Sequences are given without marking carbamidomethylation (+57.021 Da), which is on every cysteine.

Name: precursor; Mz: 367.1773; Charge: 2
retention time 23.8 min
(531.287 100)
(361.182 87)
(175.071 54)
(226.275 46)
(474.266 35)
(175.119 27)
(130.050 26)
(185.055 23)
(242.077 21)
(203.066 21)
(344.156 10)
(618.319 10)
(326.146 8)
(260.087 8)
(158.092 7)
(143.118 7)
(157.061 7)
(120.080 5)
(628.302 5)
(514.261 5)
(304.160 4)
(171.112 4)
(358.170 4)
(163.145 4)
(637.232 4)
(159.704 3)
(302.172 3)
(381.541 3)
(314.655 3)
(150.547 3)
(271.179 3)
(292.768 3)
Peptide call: DSGLGER - near certain
Elemental formula: C28H48N10O13
Calculated mass: 732.3402 Da
Bonds covered: 6 of 6
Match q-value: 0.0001
Measured neutral mass: 732.340 Da
Residues whose order the peaks leave open: none
Marked peaks:
(531.287 100) y5
(361.182 87) y3
(175.071 54) a2
(226.275 46) n/a
(474.266 35) y4
(175.119 27) y1
(130.050 26) n/a
(185.055 23) b2-H2O
(242.077 21) b3-H2O
(203.066 21) b2
(344.156 10) y3-NH3
(618.319 10) y6
(326.146 8) n/a
(260.087 8) b3
(158.092 7) y1-NH3
(143.118 7) GL-CO internal
(157.061 7) n/a
(120.080 5) n/a
(628.302 5) n/a
(514.261 5) y5-NH3
(304.160 4) y2
(171.112 4) GL internal
(358.170 4) precursor-H2O++
(163.145 4) n/a
(637.232 4) n/a
(159.704 3) n/a
(302.172 3) n/a
(381.541 3) n/a
(314.655 3) n/a
(150.547 3) n/a
(271.179 3) n/a
(292.768 3) n/a

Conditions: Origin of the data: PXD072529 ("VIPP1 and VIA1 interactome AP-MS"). Species in the dataset: Synechocystis sp. PCC 6803 and Chlamydomonas reinhardtii. Conditions of this sample: extract: co-immunoprecipitation eluate, in-gel trypsin digest. Peptides were generated by digestion with trypsin. Fragmentation technique: HCD.